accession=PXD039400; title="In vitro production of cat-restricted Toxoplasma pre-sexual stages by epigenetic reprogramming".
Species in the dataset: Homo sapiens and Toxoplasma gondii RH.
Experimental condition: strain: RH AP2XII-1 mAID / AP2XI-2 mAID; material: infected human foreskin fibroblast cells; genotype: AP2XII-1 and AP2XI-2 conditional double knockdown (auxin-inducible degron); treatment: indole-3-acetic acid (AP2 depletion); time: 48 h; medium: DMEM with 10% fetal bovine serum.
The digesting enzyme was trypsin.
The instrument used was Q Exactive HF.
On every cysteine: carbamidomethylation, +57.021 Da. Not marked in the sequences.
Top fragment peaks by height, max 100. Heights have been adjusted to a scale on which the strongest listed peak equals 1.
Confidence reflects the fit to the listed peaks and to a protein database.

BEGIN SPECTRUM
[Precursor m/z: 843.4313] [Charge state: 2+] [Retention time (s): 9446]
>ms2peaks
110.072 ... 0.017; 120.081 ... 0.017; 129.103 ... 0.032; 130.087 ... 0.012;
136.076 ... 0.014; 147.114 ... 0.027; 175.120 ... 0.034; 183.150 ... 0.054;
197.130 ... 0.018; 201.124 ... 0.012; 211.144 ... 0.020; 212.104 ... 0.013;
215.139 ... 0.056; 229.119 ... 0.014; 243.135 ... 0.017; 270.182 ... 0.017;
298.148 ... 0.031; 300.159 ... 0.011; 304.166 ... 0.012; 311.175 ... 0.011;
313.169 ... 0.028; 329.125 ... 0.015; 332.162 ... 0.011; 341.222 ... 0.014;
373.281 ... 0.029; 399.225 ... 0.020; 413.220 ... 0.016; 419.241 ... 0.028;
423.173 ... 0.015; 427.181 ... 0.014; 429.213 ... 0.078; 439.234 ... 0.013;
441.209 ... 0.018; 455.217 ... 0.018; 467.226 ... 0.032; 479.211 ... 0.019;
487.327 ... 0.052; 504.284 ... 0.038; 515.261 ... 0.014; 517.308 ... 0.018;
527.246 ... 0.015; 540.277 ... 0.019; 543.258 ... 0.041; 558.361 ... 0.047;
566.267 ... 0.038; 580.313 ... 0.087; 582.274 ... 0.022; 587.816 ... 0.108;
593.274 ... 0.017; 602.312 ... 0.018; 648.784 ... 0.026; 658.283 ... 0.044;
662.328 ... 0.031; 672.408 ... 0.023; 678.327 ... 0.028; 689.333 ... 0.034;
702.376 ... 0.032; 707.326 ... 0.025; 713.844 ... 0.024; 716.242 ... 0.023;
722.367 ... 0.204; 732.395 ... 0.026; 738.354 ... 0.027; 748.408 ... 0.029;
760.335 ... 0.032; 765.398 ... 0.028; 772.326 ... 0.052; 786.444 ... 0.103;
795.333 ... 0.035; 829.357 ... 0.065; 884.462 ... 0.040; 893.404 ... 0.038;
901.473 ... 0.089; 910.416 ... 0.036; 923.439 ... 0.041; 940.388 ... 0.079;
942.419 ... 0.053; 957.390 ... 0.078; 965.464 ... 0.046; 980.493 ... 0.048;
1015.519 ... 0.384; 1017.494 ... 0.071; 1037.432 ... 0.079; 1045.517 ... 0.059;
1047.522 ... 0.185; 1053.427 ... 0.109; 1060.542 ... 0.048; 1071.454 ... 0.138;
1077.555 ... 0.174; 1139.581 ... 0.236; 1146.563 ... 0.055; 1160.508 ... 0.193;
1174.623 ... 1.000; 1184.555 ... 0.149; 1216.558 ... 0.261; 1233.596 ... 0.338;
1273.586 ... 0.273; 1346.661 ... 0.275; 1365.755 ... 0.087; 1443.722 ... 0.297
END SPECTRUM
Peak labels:
147.114 y1 +K
373.281 y3 +LL
487.327 y4 +N
558.361 y5 +A
672.408 y6 +N
786.444 y7 +N
901.473 y8 +D
1015.519 y9 +N
1233.596 y10 +W(diox)
1346.661 y11 +L
1443.722 y12 +P
722.367 y12(2+)
243.135 b2 +EL
129.103 y1-H2O
130.087 y1-NH3
884.462 y8-NH3
1216.558 y10-NH3
713.844 y12-NH3(2+)
215.139 a2
429.213 PLW(diox) internal
543.258 PLW(diox)N internal
658.283 PLW(diox)ND internal
772.326 PLW(diox)NDN internal
Putative peptide: ELPLW(diox)NDNNANLLK 90%
Mods: dioxidation on W5
Chemical formula: C74H116N20O25
Precursor mass error: +3.6 ppm
Matched intensity: 35%
Bond coverage: 11 of 13
Source protein: Phosphorylase family protein (BN1205_094720, A0A0F7V4E5)
Protein positions: 202-215
Measured neutral mass: 1684.848 Da
Order not fixed by the main ion series: E1-L2